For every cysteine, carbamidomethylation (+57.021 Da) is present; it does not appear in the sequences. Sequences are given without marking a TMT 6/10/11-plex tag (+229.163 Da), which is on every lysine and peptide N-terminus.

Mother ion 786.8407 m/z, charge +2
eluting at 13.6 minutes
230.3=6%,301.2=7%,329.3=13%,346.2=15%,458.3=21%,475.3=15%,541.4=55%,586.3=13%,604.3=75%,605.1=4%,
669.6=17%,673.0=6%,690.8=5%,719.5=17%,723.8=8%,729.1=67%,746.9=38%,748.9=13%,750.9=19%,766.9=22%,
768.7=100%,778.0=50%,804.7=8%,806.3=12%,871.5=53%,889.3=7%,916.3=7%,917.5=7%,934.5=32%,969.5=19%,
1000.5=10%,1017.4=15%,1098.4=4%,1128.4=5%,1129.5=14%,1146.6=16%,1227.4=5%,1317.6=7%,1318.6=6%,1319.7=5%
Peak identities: 346.2: y3, 475.3: y4, 604.3: y5, 719.5: y6, 806.3: y7, 934.5: y8, 329.3: b1, 458.3: b2, 969.5: b6, 586.3: y5-H2O, 916.3: y8-H2O, 917.5: y8-NH3, 1017.4: y9-H3PO4, 1146.6: y10-H3PO4, 541.4: b3-H3PO4, 871.5: b6-H3PO4, 1000.5: b7-H3PO4, 1129.5: b8-H3PO4, 301.2: a1, 778.0: precursor-H2O^2, 605.1: y5+i
Top hit: VET(+79.97)QSDEENGR
Probability correct: 0.98
Modified residues: phosphorylation on T3 | Precursor mass error: +0.1 ppm | Matched intensity: 57% | Backbone bonds with an ion: 8 of 10 | From protein: DNA-binding protein Ikaros (IKZF1, Q13422) | Species: Homo sapiens | Observed mass: 1571.667 Da | Residues the ladder does not order: N9-R11

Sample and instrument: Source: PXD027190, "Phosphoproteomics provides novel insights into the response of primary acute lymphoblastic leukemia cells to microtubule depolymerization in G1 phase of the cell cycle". The sample comes from Homo sapiens. Conditions of this sample: strain: ALL-5 primary acute lymphoblastic leukemia cells; material: cells (G1 phase, elutriated); health: acute lymphoblastic leukemia; medium: Iscove's Modified Dulbecco's Medium with supplements; extract: phosphopeptide enriched (TiO2 and Fe-NTA). Proteins were cut into peptides with trypsin. Source instrument: Orbitrap Fusion Lumos. Fragment masses are of low resolution, good to about 0.5 m/z.